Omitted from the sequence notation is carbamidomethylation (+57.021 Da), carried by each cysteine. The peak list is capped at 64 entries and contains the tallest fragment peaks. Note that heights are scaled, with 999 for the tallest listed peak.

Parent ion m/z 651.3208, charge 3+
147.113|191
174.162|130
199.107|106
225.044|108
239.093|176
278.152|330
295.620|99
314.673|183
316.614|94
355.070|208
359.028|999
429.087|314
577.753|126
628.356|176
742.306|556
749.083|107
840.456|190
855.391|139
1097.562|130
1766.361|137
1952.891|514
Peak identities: 742.306 y6 | 278.152 y2 | 147.113 y1 | 840.456 b7 | 855.391 y7 | 1097.562 b9
Rank 1: KPIVWSEQELSDFDMK, fairly confident, 90%
Modifications: none
Chemical formula: C88H134N20O28S
Error: +0.4 ppm
Matched intensity: 31%
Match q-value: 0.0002
Protein match: Uncharacterized protein D1044.6 (D1044.6, P41954)
Neutral mass: 1950.941 Da

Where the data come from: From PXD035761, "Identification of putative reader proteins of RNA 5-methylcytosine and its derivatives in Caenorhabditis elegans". The sample analysed here came from Caenorhabditis elegans. Enzymatic digestion was performed using trypsin. Spectra from Q Exactive. Fragment peaks have been charge-reduced to 1+ wherever their charge could be determined.